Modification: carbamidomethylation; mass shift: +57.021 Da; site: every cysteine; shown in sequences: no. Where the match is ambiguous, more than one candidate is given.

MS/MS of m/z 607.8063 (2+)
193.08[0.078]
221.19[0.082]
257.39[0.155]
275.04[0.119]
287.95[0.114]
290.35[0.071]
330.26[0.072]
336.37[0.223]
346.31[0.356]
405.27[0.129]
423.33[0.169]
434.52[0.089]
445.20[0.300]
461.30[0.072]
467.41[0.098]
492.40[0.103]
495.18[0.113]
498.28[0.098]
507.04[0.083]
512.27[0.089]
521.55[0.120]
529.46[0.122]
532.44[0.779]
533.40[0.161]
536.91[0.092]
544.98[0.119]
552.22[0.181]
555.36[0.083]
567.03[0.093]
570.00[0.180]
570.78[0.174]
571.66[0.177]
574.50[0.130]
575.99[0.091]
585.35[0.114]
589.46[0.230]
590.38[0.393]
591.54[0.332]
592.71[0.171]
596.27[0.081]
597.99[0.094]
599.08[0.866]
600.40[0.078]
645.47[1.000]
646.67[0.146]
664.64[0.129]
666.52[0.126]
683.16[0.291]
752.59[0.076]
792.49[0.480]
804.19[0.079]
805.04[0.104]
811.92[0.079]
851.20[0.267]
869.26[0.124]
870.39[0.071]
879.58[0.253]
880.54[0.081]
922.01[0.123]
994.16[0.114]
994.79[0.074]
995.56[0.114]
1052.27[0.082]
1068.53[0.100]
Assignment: YGDSFLSVAQK
Estimated confidence: almost certain
Alternative assignments: -
Modified residues: none
Formula: C55H83N13O18
Precursor error: +0.1 ppm
Order not shown by the fragments: Y1-G2
Interpreted peaks: a2 = 193.08; b2 = 221.19; y2 = 275.04; b3 = 336.37; y3 = 346.31; b4-H2O = 405.27; b4 = 423.33; y4 = 445.20; y5 = 532.44; y5 isotope = 533.40; b5-H2O = 552.22; prec-H2O^2+ = 599.08; y6 = 645.47; b7-H2O = 752.59; y7 = 792.49; y8 = 879.58; y8 isotope = 880.54; y9 = 994.79; b10 = 1068.53

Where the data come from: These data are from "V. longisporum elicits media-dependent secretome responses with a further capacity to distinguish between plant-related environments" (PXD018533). The biological material was derived from Verticillium longisporum. Supernatant proteins precipitated with TCA/acetone, separated by 12% SDS-PAGE, lanes cut into ten slices, in-gel trypsin digestion; C18 PepMap nano-LC with LTQ Velos Pro MS/MS; Proteome Discoverer Sequest/Mascot search, spectral counting. Sample details: strain: Vl43; material: culture supernatant (exoproteome); medium: simulated xylem medium; time: 4 days in test medium after 4 days pre-culture. The protease used was trypsin. The measurements used LTQ Orbitrap Velos as the mass spectrometer and CID for fragmentation. Expect fragment mass errors of up to 0.5 m/z.